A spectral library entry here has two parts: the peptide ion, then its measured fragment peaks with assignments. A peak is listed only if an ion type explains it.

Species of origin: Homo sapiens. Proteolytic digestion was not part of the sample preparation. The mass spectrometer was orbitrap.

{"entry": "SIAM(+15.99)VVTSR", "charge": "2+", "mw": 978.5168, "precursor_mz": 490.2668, "peak_list": [
  {"mz": 72.082, "intensity": 40, "annotation": "immonium V"},
  {"mz": 86.097, "intensity": 128, "annotation": "immonium L/I"},
  {"mz": 112.088, "intensity": 10, "annotation": "immonium R-NH3"},
  {"mz": 173.129, "intensity": 1000, "annotation": "a2"},
  {"mz": 175.120, "intensity": 73, "annotation": "y1"},
  {"mz": 183.113, "intensity": 12, "annotation": "b2-H2O"},
  {"mz": 201.124, "intensity": 318, "annotation": "b2"},
  {"mz": 219.080, "intensity": 183, "annotation": "internal AM(+15.99)"},
  {"mz": 254.150, "intensity": 25, "annotation": "b3-H2O"},
  {"mz": 262.152, "intensity": 23, "annotation": "y2"},
  {"mz": 272.161, "intensity": 102, "annotation": "b3"},
  {"mz": 318.148, "intensity": 58, "annotation": "internal AM(+15.99)V"},
  {"mz": 346.175, "intensity": 33, "annotation": "y3-NH3"},
  {"mz": 363.199, "intensity": 156, "annotation": "y3"},
  {"mz": 390.209, "intensity": 65, "annotation": "y7 2+"},
  {"mz": 419.197, "intensity": 37, "annotation": "b4"},
  {"mz": 462.268, "intensity": 383, "annotation": "y4"},
  {"mz": 518.267, "intensity": 11, "annotation": "b5"},
  {"mz": 561.337, "intensity": 572, "annotation": "y5"},
  {"mz": 644.373, "intensity": 171, "annotation": "y6-CH4SO"},
  {"mz": 708.371, "intensity": 296, "annotation": "y6"},
  {"mz": 715.411, "intensity": 867, "annotation": "y7-CH4SO"},
  {"mz": 779.410, "intensity": 536, "annotation": "y7"}
]}
Estimated confidence: confident, 99%

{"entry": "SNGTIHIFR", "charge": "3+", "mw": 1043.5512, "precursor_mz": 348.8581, "peak_list": [
  {"mz": 74.060, "intensity": 51, "annotation": "immonium T"},
  {"mz": 86.097, "intensity": 1000, "annotation": "immonium L/I"},
  {"mz": 110.072, "intensity": 202, "annotation": "immonium H"},
  {"mz": 112.088, "intensity": 66, "annotation": "immonium R-NH3"},
  {"mz": 120.082, "intensity": 36, "annotation": "immonium F"},
  {"mz": 157.108, "intensity": 17, "annotation": "y1-H2O"},
  {"mz": 158.093, "intensity": 63, "annotation": "y1-NH3"},
  {"mz": 175.119, "intensity": 291, "annotation": "y1"},
  {"mz": 185.056, "intensity": 37, "annotation": "b2-NH3"},
  {"mz": 187.144, "intensity": 26, "annotation": "internal TI-CO"},
  {"mz": 197.129, "intensity": 122, "annotation": "internal TI-H2O"},
  {"mz": 202.083, "intensity": 49, "annotation": "b2"},
  {"mz": 215.139, "intensity": 65, "annotation": "internal TI"},
  {"mz": 223.155, "intensity": 33, "annotation": "internal IH-CO"},
  {"mz": 251.150, "intensity": 62, "annotation": "internal IH"},
  {"mz": 322.188, "intensity": 151, "annotation": "y2"},
  {"mz": 435.272, "intensity": 340, "annotation": "y3"},
  {"mz": 572.332, "intensity": 946, "annotation": "y4"},
  {"mz": 685.412, "intensity": 222, "annotation": "y5"},
  {"mz": 786.458, "intensity": 17, "annotation": "y6"},
  {"mz": 825.472, "intensity": 70, "annotation": "y7-H2O"},
  {"mz": 843.479, "intensity": 123, "annotation": "y7"},
  {"mz": 940.502, "intensity": 258, "annotation": "y8-NH3"}
]}
Estimated confidence: confident, 99%

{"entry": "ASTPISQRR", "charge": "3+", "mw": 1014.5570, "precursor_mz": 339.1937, "peak_list": [
  {"mz": 74.061, "intensity": 75, "annotation": "immonium T"},
  {"mz": 84.045, "intensity": 99, "annotation": "immonium Q-NH3"},
  {"mz": 86.097, "intensity": 20, "annotation": "immonium L/I"},
  {"mz": 112.087, "intensity": 25, "annotation": "immonium R-NH3"},
  {"mz": 131.082, "intensity": 57, "annotation": "a2"},
  {"mz": 159.077, "intensity": 42, "annotation": "b2"},
  {"mz": 175.119, "intensity": 70, "annotation": "y1"},
  {"mz": 183.150, "intensity": 53, "annotation": "internal PI-CO"},
  {"mz": 211.143, "intensity": 11, "annotation": "internal PI"},
  {"mz": 242.114, "intensity": 23, "annotation": "b3-H2O"},
  {"mz": 273.660, "intensity": 39, "annotation": "y4 2+"},
  {"mz": 369.721, "intensity": 16, "annotation": "y6-H2O 2+"},
  {"mz": 529.283, "intensity": 69, "annotation": "y4-NH3"},
  {"mz": 546.310, "intensity": 26, "annotation": "y4"},
  {"mz": 582.334, "intensity": 12, "annotation": "internal PISQR"},
  {"mz": 642.369, "intensity": 30, "annotation": "y5-NH3"},
  {"mz": 659.391, "intensity": 141, "annotation": "y5"},
  {"mz": 739.418, "intensity": 117, "annotation": "y6-NH3"},
  {"mz": 756.440, "intensity": 1000, "annotation": "y6"},
  {"mz": 839.485, "intensity": 16, "annotation": "y7-H2O"},
  {"mz": 857.496, "intensity": 188, "annotation": "y7"},
  {"mz": 926.515, "intensity": 24, "annotation": "y8-H2O"},
  {"mz": 944.529, "intensity": 232, "annotation": "y8"}
]}
Estimated confidence: confident, 99%

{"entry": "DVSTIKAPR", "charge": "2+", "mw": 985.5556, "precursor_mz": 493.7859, "peak_list": [
  {"mz": 70.065, "intensity": 182, "annotation": "immonium P"},
  {"mz": 72.082, "intensity": 91, "annotation": "immonium V"},
  {"mz": 74.061, "intensity": 134, "annotation": "immonium T"},
  {"mz": 86.097, "intensity": 230, "annotation": "immonium L/I"},
  {"mz": 88.040, "intensity": 84, "annotation": "a1"},
  {"mz": 175.121, "intensity": 237, "annotation": "y1"},
  {"mz": 187.108, "intensity": 1000, "annotation": "a2"},
  {"mz": 215.103, "intensity": 567, "annotation": "b2"},
  {"mz": 272.171, "intensity": 40, "annotation": "y2"},
  {"mz": 313.685, "intensity": 52, "annotation": "b6-H2O 2+"},
  {"mz": 343.209, "intensity": 131, "annotation": "y3"},
  {"mz": 385.168, "intensity": 63, "annotation": "b4-H2O"},
  {"mz": 436.269, "intensity": 83, "annotation": "y8 2+"},
  {"mz": 471.306, "intensity": 302, "annotation": "y4"},
  {"mz": 584.387, "intensity": 123, "annotation": "y5"},
  {"mz": 626.359, "intensity": 126, "annotation": "b6-H2O"},
  {"mz": 685.431, "intensity": 122, "annotation": "y6"},
  {"mz": 772.454, "intensity": 257, "annotation": "y7"},
  {"mz": 986.563, "intensity": 609, "annotation": "p"}
]}
Estimated confidence: confident, 99%

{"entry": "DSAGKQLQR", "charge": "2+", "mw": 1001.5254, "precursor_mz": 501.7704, "peak_list": [
  {"mz": 84.045, "intensity": 14, "annotation": "immonium Q-NH3"},
  {"mz": 84.081, "intensity": 36, "annotation": "immonium K-NH3"},
  {"mz": 86.097, "intensity": 16, "annotation": "immonium L/I"},
  {"mz": 88.040, "intensity": 15, "annotation": "a1"},
  {"mz": 101.072, "intensity": 20, "annotation": "immonium Q"},
  {"mz": 112.088, "intensity": 14, "annotation": "immonium R-NH3"},
  {"mz": 131.082, "intensity": 17, "annotation": "internal SA-CO"},
  {"mz": 158.093, "intensity": 17, "annotation": "y1-NH3"},
  {"mz": 159.076, "intensity": 20, "annotation": "internal SA"},
  {"mz": 175.072, "intensity": 66, "annotation": "a2"},
  {"mz": 175.119, "intensity": 138, "annotation": "y1"},
  {"mz": 185.056, "intensity": 60, "annotation": "b2-H2O"},
  {"mz": 186.124, "intensity": 76, "annotation": "internal GK"},
  {"mz": 203.066, "intensity": 70, "annotation": "b2"},
  {"mz": 216.097, "intensity": 16, "annotation": "internal SAG"},
  {"mz": 256.093, "intensity": 63, "annotation": "b3-H2O"},
  {"mz": 257.161, "intensity": 16, "annotation": "internal KQ"},
  {"mz": 274.103, "intensity": 17, "annotation": "b3"},
  {"mz": 303.179, "intensity": 36, "annotation": "y2"},
  {"mz": 331.125, "intensity": 15, "annotation": "b4"},
  {"mz": 336.713, "intensity": 30, "annotation": "y5 2+"},
  {"mz": 392.228, "intensity": 12, "annotation": "y7-NH3 2+"},
  {"mz": 416.262, "intensity": 91, "annotation": "y3"},
  {"mz": 435.745, "intensity": 13, "annotation": "y8-NH3 2+"},
  {"mz": 492.765, "intensity": 88, "annotation": "p-H2O 2+"},
  {"mz": 526.311, "intensity": 13, "annotation": "y4-H2O"},
  {"mz": 527.299, "intensity": 20, "annotation": "y4-NH3"},
  {"mz": 544.321, "intensity": 234, "annotation": "y4"},
  {"mz": 587.277, "intensity": 20, "annotation": "b6"},
  {"mz": 672.413, "intensity": 72, "annotation": "y5"},
  {"mz": 729.436, "intensity": 409, "annotation": "y6"},
  {"mz": 800.476, "intensity": 300, "annotation": "y7"},
  {"mz": 887.507, "intensity": 308, "annotation": "y8"},
  {"mz": 1002.533, "intensity": 1000, "annotation": "p"}
]}
Estimated confidence: confident, 99%

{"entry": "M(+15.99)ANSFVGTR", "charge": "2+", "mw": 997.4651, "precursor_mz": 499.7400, "peak_list": [
  {"mz": 72.082, "intensity": 261, "annotation": "immonium V"},
  {"mz": 74.061, "intensity": 319, "annotation": "immonium T"},
  {"mz": 112.087, "intensity": 229, "annotation": "immonium R-NH3"},
  {"mz": 120.081, "intensity": 475, "annotation": "immonium F"},
  {"mz": 155.082, "intensity": 98, "annotation": "b2-CH4SO"},
  {"mz": 175.119, "intensity": 722, "annotation": "y1"},
  {"mz": 191.085, "intensity": 559, "annotation": "a2"},
  {"mz": 219.080, "intensity": 344, "annotation": "b2"},
  {"mz": 333.188, "intensity": 496, "annotation": "y3"},
  {"mz": 432.258, "intensity": 439, "annotation": "y4"},
  {"mz": 579.325, "intensity": 340, "annotation": "y5"},
  {"mz": 666.358, "intensity": 628, "annotation": "y6"},
  {"mz": 763.373, "intensity": 161, "annotation": "y7-NH3"},
  {"mz": 780.401, "intensity": 1000, "annotation": "y7"},
  {"mz": 851.438, "intensity": 196, "annotation": "y8"}
]}
Estimated confidence: confident, 99%